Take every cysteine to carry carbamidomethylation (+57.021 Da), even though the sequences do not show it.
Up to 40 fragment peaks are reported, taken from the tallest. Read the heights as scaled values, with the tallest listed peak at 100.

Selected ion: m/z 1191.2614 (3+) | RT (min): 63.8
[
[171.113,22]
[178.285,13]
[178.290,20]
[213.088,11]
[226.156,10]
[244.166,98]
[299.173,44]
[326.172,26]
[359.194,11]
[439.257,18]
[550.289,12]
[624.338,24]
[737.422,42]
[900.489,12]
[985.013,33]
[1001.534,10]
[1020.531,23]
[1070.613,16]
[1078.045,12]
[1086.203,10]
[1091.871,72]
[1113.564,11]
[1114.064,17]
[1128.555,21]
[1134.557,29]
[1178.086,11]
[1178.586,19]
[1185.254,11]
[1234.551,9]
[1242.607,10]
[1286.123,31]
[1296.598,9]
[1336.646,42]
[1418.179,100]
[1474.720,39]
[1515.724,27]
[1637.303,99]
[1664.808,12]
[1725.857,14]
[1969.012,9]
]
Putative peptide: GIQPDLIYTSEEADAPQYMEHLGIETVLVDPK, confident
PTMs: none | Monoisotopic mass: 3570.7440 Da | Mass error: +5.1 ppm | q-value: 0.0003 | Protein's organism: Escherichia coli | Observed mass: 3570.762 Da | Stretches of unproven order: G1-I2, P4-L6, P16-L22, G23-I24, E25-V29, P31-K32
Peak labels: 171.113 b2, 213.088 int PD, 226.156 y2-18, 244.166 y2, 299.173 b3, 326.172 int PDL, 359.194 y3, 439.257 int PDLI, 624.338 b6, 737.422 b7, 900.489 b8, 985.013 y17^2, 1001.534 b9, 1020.531 y18^2, 1070.613 y10, 1078.045 y19^2, 1091.871 y29^3, 1113.564 y20^2, 1114.064 y20^2 M+1, 1134.557 y30^3, 1178.086 y21^2, 1178.586 y21^2 M+1, 1185.254 precursor-18^3, 1242.607 y22^2, 1286.123 y23^2, 1336.646 b24^2, 1418.179 y25^2, 1474.720 y26^2, 1637.303 y29^2, 1664.808 b30^2, 1969.012 y17

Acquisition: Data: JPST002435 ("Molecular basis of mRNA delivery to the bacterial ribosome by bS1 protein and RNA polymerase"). Taxon: Escherichia coli. The sample: fraction: peptide SEC fraction 5. Digestion: trypsin. Setup: Orbitrap Fusion Lumos, HCD.